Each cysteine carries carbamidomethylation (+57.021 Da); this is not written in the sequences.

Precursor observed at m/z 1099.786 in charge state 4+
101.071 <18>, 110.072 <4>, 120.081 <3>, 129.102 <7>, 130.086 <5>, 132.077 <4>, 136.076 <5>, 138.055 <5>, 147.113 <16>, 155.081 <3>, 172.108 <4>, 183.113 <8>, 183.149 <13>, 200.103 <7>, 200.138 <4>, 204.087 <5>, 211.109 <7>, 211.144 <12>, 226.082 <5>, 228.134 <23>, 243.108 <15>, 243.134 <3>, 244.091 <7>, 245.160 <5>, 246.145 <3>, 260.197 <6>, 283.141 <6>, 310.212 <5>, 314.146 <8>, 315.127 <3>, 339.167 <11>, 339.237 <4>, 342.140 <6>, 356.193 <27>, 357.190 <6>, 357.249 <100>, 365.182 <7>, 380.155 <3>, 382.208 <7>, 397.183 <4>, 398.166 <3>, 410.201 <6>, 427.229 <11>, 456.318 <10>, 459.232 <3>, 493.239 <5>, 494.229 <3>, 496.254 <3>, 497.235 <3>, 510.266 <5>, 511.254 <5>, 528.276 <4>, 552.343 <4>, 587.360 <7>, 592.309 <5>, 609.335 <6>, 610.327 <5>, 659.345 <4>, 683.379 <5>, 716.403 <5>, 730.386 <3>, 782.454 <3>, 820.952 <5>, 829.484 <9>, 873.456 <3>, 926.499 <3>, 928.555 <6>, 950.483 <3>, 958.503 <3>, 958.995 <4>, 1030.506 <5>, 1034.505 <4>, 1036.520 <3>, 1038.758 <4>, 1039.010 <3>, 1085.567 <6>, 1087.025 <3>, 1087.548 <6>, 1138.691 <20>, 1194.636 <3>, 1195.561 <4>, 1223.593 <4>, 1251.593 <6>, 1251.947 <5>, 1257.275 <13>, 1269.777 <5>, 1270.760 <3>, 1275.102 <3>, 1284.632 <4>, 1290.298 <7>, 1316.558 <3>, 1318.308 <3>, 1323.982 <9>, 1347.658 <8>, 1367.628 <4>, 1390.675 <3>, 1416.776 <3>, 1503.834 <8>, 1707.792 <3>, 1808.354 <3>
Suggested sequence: LNQATVTSNRPGLFYGQCSEICGSN(+0.98)HSFMPIVLEMVPLK [very likely]
Monoisotopic mass: 4395.1160 Da; Matched intensity: 72%; Neutral mass: 4395.115 Da; Order not shown by the fragments: L1-N2, S8-R10, P11-Y15, G16-Q17, C18-I21, G23-N25, S27-M29, P30-I31
Matched peaks:
- 147.113: y1
- 260.197: y2
- 357.249: y3
- 456.318: y4
- 587.360: y5
- 716.403: y6
- 829.484: y7
- 928.555: y8
- 1138.691: y10
- 1503.834: y13
- 820.952: y14^2
- 950.483: y17^2
- 1030.506: y18^2
- 1275.102: y22^2
- 1367.628: y24^2
- 1223.593: y32^3
- 1257.275: y33^3
- 1290.298: y34^3
- 1323.982: y35^3
- 1347.658: y36^3
- 228.134: b2
- 356.193: b3
- 427.229: b4
- 528.276: b5
- 1085.567: b10
- 129.102: y1-18
- 130.086: y1-17
- 339.237: y3-18
- 211.109: b2-17
- 339.167: b3-17
- 410.201: b4-17
- 510.266: b5-18
- 511.254: b5-17
- 609.335: b6-18
- 610.327: b6-17
- 1039.010: b19-18^2
- 200.138: a2
- 155.081: int(PG)
- 172.108: int(QA-28)
- 183.149: int(PI-28)
- 200.103: int(QA)
- 211.144: int(PI)
- 243.108: int(NQ)
- 243.134: int(EI)
- 310.212: int(PIV)
- 314.146: int(NQA)
- 459.232: int(TSNR)
- 552.343: int(PIVLE)
- 683.379: int(PIVLEM)
- 101.071: imm. Q
- 110.072: imm. H
- 120.081: imm. F
- 136.076: imm. Y

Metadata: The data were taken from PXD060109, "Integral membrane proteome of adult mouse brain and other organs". Sample origin: Mus musculus. Recorded for this sample: genotype: wild type; material: kidney; extract: integral membrane fraction (carbonate-extracted); time: adult. Digestion protease: trypsin.